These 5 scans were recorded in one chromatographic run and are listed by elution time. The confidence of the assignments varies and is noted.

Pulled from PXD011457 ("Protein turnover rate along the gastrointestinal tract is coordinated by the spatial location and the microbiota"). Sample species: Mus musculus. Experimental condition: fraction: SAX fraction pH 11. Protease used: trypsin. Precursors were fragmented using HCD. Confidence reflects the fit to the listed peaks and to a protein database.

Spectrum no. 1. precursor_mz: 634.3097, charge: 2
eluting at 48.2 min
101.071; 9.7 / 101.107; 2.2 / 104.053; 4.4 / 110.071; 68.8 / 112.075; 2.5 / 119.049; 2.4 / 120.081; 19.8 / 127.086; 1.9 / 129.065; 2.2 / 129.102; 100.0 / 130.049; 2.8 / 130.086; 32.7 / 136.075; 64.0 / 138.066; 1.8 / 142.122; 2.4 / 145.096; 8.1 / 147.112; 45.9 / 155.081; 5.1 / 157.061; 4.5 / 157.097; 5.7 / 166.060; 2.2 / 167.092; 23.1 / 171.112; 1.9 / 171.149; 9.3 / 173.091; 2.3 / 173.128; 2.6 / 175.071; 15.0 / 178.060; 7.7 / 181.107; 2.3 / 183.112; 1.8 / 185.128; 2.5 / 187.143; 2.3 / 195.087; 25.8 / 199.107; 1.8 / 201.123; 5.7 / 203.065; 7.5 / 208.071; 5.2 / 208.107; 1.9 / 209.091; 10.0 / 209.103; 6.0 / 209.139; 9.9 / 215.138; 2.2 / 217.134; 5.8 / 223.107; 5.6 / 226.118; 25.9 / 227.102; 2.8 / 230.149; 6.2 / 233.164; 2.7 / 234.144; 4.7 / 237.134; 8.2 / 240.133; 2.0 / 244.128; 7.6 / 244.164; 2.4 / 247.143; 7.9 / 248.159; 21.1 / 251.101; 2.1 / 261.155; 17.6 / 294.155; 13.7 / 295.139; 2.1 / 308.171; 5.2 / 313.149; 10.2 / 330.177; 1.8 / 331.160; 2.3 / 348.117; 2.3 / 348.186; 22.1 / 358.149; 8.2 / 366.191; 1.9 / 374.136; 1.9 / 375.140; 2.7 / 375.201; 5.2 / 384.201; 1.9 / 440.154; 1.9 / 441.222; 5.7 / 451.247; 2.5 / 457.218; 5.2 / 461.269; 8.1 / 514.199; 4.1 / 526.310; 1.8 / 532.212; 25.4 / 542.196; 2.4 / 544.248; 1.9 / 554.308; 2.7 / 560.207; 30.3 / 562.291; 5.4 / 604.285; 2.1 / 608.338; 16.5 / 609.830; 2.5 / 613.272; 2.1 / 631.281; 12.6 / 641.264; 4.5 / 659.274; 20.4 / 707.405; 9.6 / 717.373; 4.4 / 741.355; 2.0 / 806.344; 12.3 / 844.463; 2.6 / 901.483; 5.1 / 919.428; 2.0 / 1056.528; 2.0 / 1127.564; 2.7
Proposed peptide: DSYGHVFLSNK at M+1
Reliability: 99%
Other possibilities: nothing close
Theoretical neutral mass: 1265.6041 Da | Matched intensity: 73% | Bond coverage: 9 of 10 | Protein's organism: Mus musculus | Measured neutral mass: 1266.605 Da (M+1 peak) | Residues whose order the peaks leave open: D1-S2
Annotation: 129.102 y(1)-H2O | 110.071 imm(H) | 136.075 imm(Y) | 147.112 y(1) | 130.086 y(1)-NH3 | 560.207 b(5) | 195.087 internal GH | 532.212 a(5) | 167.092 internal GH-CO | 348.186 y(3) | 659.274 b(6) | 120.081 imm(F) | 261.155 y(2) | 608.338 y(5) | 175.071 a(2) | 294.155 internal GHV | 631.281 a(6) | 806.344 b(7) | 209.139 internal HV-CO | 707.405 y(6) | 358.149 internal YGH | 237.134 internal HV | 461.269 y(4) | 247.143 internal VF | 244.128 y(2)-NH3 | 203.065 b(2) | 441.222 internal GHVF | 201.123 internal LS | 223.107 internal SY-CO | 457.218 internal YGHV | 901.483 y(8) | 641.264 b(6)-H2O | 173.128 internal LS-CO | 844.463 y(7) | 451.247 y(8)^2 | 542.196 b(5)-H2O | 348.117 b(3)-H2O | 331.160 y(3)-NH3 | 101.107 imm(K) | 251.101 internal SY | 919.428 b(8) | 384.201 internal HVF | 183.112 internal LS-H2O | 330.177 y(3)-H2O

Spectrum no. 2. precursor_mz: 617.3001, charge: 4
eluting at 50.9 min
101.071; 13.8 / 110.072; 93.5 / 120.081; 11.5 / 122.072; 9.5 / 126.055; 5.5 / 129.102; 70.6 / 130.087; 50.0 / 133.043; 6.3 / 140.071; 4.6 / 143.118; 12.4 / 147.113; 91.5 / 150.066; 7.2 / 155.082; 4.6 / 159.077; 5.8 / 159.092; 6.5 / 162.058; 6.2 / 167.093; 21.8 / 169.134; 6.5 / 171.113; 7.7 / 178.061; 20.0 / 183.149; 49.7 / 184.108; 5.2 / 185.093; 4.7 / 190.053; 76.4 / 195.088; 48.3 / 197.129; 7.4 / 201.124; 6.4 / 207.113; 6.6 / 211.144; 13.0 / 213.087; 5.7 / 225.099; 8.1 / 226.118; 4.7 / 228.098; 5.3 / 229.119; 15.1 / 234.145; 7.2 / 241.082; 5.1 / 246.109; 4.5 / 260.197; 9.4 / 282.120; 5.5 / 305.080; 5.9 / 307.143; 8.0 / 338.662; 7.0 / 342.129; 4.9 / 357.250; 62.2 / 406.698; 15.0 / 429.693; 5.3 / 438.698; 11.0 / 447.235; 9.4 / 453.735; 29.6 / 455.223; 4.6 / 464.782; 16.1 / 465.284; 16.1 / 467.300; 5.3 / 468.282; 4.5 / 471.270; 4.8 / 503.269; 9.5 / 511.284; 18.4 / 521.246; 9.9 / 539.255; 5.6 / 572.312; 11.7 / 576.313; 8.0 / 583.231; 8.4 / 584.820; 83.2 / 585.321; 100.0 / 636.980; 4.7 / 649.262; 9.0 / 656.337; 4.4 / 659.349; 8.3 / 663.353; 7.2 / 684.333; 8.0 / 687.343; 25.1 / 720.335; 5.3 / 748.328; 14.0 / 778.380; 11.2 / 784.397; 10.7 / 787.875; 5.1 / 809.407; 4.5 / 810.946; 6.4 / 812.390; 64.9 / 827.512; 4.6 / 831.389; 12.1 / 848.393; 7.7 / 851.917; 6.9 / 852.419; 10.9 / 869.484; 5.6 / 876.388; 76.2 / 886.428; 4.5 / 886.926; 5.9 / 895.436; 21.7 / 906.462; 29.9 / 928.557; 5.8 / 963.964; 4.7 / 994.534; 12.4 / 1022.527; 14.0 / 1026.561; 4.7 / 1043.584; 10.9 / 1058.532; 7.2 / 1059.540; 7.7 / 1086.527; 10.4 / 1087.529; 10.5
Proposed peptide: GHSASVHSFAFSNDSRRMASVSK at M+1
Reliability: 90%
Other possibilities: nothing close
Theoretical neutral mass: 2464.1666 Da | Matched intensity: 31% | Bond coverage: 9 of 22 | Protein's organism: Mus musculus | Measured neutral mass: 2465.171 Da (M+1 peak) | Residues whose order the peaks leave open: G1-H2, A4-V6, A10-D14, S15-V21
Annotation: 110.072 imm(H) | 147.113 y(1) | 129.102 y(1)-H2O | 130.087 y(1)-NH3 | 195.088 b(2) | 167.093 a(2) | 895.436 y(16)^2 | 511.284 y(9)^2 | 120.081 imm(F) | 778.380 y(14)^2 | 852.419 y(15)^2 iso1 | 521.246 b(6)-H2O | 234.145 y(2) | 338.662 b(7)^2 | 851.917 y(15)^2 | 886.926 y(16)-NH3^2 | 539.255 b(6) | 282.120 b(3) | 228.098 internal SAS-H2O | 963.964 y(17)^2 | 246.109 internal SAS | 886.428 y(16)-H2O^2

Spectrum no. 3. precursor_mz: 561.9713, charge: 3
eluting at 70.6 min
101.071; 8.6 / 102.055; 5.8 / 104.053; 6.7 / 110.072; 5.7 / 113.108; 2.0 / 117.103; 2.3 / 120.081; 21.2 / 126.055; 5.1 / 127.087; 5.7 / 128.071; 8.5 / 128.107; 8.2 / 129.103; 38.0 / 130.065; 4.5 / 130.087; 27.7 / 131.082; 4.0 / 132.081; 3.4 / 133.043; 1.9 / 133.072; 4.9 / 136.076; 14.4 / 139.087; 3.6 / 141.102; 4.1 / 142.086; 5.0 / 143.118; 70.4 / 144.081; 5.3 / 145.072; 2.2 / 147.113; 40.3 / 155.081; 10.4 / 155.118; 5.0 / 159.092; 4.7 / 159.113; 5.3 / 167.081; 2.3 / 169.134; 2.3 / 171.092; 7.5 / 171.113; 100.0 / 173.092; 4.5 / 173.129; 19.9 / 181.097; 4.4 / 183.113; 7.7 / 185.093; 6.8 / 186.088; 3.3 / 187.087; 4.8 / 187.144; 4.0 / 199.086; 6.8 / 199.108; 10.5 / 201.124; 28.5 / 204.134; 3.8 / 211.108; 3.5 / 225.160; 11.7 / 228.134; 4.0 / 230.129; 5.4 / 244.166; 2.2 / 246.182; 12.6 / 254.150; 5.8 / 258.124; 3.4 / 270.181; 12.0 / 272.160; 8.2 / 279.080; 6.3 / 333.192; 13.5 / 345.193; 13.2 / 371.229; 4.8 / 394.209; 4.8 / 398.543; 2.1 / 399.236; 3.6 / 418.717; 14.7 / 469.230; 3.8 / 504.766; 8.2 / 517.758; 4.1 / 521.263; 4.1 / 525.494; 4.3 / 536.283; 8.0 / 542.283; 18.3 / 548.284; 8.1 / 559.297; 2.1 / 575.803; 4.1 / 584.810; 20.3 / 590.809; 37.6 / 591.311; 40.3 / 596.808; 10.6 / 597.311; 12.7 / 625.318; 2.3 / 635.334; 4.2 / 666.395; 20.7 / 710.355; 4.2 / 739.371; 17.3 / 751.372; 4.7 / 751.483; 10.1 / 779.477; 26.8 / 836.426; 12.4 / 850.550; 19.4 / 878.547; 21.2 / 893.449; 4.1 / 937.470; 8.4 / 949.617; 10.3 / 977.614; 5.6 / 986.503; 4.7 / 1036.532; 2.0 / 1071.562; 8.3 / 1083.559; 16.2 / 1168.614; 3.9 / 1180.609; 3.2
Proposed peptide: no reliable match
Measured neutral mass: 1682.892 Da

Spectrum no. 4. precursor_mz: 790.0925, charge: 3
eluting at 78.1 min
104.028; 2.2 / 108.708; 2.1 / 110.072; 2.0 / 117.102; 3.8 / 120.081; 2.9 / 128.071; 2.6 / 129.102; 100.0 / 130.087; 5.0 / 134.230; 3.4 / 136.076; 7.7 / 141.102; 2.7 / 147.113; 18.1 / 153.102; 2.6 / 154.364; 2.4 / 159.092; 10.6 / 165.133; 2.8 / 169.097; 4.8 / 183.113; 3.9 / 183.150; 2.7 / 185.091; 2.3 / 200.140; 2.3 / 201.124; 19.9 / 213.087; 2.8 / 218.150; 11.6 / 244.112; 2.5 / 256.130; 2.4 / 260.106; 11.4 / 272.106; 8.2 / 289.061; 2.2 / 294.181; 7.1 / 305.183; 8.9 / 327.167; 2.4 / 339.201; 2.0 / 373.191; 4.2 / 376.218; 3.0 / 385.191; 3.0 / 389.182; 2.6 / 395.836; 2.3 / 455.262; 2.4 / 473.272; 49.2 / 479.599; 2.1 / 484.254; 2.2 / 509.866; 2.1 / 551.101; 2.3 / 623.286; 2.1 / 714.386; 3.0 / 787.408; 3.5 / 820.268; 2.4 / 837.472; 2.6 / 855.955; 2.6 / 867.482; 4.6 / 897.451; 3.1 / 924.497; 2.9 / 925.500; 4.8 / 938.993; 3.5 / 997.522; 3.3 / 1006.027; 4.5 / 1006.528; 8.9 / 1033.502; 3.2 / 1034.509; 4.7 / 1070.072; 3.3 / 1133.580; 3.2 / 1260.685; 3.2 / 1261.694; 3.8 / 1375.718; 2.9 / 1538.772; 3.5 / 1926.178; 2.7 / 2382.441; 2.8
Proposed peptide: EVKYDSSLRPLSIKYDPASAK at M+1
Reliability: 90%
Other possibilities: nothing close
Theoretical neutral mass: 2366.2482 Da | Matched intensity: 62% | Bond coverage: 9 of 20 | Protein's organism: Mus musculus | Measured neutral mass: 2367.256 Da (M+1 peak) | Residues whose order the peaks leave open: E1-V2, D5-S12, I13-D16
Annotation: 129.102 y(1)-H2O | 473.272 y(5) | 201.124 a(2) | 147.113 y(1) | 218.150 y(2) | 305.183 y(3) | 1006.528 y(18)^2 iso1 | 136.076 imm(Y) | 130.087 y(1)-NH3 | 1006.027 y(18)^2 | 938.993 b(16)-H2O^2 | 1070.072 y(19)^2 | 997.522 y(18)-NH3^2 | 376.218 y(4) | 1375.718 b(12) | 924.497 y(17)^2 | 256.130 internal PAS | 455.262 y(5)-H2O | 327.167 internal PASA | 200.140 y(2)-H2O | 339.201 b(3)-H2O

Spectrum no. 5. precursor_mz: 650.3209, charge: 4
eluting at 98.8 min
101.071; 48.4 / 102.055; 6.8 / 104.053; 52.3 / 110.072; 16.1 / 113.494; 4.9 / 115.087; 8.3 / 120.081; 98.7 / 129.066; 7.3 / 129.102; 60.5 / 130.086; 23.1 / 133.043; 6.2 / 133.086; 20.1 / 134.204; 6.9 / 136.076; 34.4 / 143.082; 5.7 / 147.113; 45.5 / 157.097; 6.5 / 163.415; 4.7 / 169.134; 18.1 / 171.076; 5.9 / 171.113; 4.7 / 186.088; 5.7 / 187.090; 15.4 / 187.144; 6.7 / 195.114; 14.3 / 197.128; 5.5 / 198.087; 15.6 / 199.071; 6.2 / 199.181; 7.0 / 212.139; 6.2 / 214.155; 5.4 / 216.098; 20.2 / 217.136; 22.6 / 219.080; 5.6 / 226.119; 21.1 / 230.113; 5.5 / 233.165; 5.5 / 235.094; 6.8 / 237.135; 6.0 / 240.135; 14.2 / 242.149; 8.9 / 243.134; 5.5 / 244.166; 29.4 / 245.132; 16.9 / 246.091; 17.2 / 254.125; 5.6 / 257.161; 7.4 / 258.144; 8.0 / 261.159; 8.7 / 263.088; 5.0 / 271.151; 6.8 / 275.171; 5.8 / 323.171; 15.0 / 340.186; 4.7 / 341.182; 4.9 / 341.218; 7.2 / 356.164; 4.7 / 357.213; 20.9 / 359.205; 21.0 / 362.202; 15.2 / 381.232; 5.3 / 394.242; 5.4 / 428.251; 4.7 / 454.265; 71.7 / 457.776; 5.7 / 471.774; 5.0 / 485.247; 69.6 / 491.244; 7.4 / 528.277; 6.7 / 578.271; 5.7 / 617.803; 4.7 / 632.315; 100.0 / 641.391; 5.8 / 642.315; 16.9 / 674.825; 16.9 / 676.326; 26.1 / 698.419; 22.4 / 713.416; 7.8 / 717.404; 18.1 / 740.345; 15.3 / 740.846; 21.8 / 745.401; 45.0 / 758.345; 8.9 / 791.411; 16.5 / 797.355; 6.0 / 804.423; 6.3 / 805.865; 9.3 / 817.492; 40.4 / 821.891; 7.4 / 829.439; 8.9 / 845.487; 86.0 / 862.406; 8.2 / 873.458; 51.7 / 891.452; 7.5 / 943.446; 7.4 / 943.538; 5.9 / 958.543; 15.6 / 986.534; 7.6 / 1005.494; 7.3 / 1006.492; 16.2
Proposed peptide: NRVDFLQLMMNTQNSKGQESQK at M+2
Reliability: 99%
Other possibilities: nothing close
Theoretical neutral mass: 2595.2534 Da | Matched intensity: 50% | Bond coverage: 17 of 21 | Measured neutral mass: 2597.254 Da (M+2 peak) | Residues whose order the peaks leave open: N1-R2, V3-D4, T12-Q13, G17-Q18
Annotation: 632.315 b(5) | 120.081 imm(F) | 485.247 b(4) | 129.102 y(1)-H2O | 104.053 imm(M) | 873.458 b(7) | 101.071 imm(Q) | 147.113 y(1) | 745.401 b(6) | 676.326 y(6) | 130.086 y(1)-NH3 | 740.846 y(13)^2 iso1 | 717.404 a(6) | 674.825 y(12)^2 | 1006.492 y(9) iso1 | 958.543 a(8) | 740.345 y(13)^2 | 362.202 y(3) | 805.865 y(14)^2 | 862.406 y(15)^2 | 258.144 y(2)-NH3 | 986.534 b(8) | 891.452 y(8) | 491.244 y(4) | 257.161 y(2)-H2O | 1005.494 y(9) | 102.055 imm(E) | 271.151 b(2) | 804.423 y(7) | 797.355 y(14)-NH3^2 | 275.171 y(2) | 254.125 b(2)-NH3 | 617.803 y(11)^2